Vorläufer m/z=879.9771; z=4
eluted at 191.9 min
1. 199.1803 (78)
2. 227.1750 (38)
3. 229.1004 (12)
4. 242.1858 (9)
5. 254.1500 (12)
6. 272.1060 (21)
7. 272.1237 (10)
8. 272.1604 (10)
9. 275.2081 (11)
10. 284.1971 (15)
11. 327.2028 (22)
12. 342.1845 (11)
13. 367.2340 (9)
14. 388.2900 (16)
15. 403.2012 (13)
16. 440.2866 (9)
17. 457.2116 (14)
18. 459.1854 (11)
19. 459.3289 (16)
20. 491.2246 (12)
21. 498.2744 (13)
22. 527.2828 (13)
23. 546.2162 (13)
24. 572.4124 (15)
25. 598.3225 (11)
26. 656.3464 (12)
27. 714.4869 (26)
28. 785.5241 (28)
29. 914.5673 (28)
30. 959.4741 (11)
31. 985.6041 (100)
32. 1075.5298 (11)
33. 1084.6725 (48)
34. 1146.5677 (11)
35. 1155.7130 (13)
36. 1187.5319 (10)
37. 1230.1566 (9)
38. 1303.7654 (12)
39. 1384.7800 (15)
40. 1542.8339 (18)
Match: ILGTMLGGYNVKPMIDALSSADNAVAEAAALALKK
Confidence in the match: probable
Elemental formula: C155H262N40O48S2
Monoisotopic mass: 3515.8732 Da
Precursor error: +1.7 ppm
Matched intensity: 76%
Bond coverage: 13 of 34
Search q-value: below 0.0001
Source protein: Aconitate hydratase B (acn, Q8KEY9)
Position in protein: 91-125
Neutral mass: 3515.879 Da
Stretches of unproven order: T4-A21, D22-N23
Labelled peaks:
ion	m/z
a_2	199.1803
b_2	227.1750
internal PM	229.1004
internal LK	242.1858
internal LGT-H2O	254.1500
internal AEA	272.1237
internal LGT	272.1604
y_2	275.2081
b_3	284.1971
internal AAAL	327.2028
internal PMI	342.1845
b_4-H2O	367.2340
y_3	388.2900
internal LGTM	403.2012
internal PMID	457.2116
y_4	459.3289
b_5-H2O	498.2744
y_5	572.4124
y_7	714.4869
y_8	785.5241
y_9	914.5673
y_10	985.6041
y_11	1084.6725
y_12	1155.7130
y_14	1384.7800

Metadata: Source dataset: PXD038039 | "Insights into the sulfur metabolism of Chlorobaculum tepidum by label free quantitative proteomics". Source organism: Chlorobaculum tepidum TLS. Recorded for this sample: material: whole cell lysate; time: 40 hours post incubation. Proteins were proteolysed with trypsin. These are HCD spectra.